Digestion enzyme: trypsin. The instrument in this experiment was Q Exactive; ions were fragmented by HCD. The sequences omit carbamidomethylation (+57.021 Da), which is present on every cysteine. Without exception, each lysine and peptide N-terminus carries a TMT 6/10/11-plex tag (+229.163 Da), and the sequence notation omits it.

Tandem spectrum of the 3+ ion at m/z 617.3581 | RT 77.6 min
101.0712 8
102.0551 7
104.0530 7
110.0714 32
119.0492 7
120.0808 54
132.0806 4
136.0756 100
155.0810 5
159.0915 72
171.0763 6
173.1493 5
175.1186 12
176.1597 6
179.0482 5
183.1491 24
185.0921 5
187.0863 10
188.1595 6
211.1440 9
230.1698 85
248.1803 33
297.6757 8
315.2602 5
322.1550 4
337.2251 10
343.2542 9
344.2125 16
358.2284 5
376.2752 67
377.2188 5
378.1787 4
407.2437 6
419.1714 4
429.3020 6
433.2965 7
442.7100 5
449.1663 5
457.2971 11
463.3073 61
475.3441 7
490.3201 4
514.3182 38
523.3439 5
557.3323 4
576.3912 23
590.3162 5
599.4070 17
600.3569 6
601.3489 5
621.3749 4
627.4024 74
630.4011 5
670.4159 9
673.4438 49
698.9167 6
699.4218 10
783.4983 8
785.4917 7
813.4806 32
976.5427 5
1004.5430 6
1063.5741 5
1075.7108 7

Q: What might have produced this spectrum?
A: NIGIWYSNPLSK (0.99)

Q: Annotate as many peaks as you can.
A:
136.0756 imm(Y)
230.1698 tag ion
627.4024 b4
159.0915 imm(W)
376.2752 y1
463.3073 y2
673.4438 y4
514.3182 b3
813.4806 b5
183.1491 internal-PL-CO
576.3912 y3
599.4070 a4
344.2125 b1
457.2971 b2
337.2251 y4 2+
211.1440 internal-PL
785.4917 a5
429.3020 a2
976.5427 b6
1063.5741 b7